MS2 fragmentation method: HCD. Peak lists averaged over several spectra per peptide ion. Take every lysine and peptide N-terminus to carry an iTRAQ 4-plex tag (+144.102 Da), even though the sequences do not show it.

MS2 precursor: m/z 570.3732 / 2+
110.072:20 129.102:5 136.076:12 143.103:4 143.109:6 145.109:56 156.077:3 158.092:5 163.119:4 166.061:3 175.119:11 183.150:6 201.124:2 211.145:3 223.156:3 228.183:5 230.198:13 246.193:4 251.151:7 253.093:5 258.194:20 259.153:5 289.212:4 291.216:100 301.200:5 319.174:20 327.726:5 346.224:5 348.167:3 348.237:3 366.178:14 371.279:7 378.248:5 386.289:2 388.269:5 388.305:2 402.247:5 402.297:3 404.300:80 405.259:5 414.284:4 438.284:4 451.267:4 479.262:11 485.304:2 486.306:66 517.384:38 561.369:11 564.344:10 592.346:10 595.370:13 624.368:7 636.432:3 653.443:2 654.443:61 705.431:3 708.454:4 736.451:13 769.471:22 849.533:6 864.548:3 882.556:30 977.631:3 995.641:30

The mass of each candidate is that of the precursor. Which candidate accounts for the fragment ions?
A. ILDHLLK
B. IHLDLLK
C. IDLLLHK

ILDHLLK, option A. Totals of matched b and y ions: 12 for A, 7 for B and 7 for C.

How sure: confident
Annotation:
- immonium H, 110.07
- cleaved tag, 145.11
- internal HL-CO, 223.16
- a1, 230.20
- internal HL, 251.15
- internal DH, 253.09
- b1, 258.19
- y1, 291.22
- y4²⁺, 327.73
- internal LDH, 366.18
- b2, 371.28
- y2-H2O, 386.29
- y2, 404.30
- internal LDHL, 479.26
- b3, 486.31
- y3, 517.38
- precursor-H2O²⁺, 561.37
- y4-H2O, 636.43
- y4, 654.44
- a5, 708.45
- b5, 736.45
- y5, 769.47
- b6, 849.53
- y6-H2O, 864.55
- y6, 882.56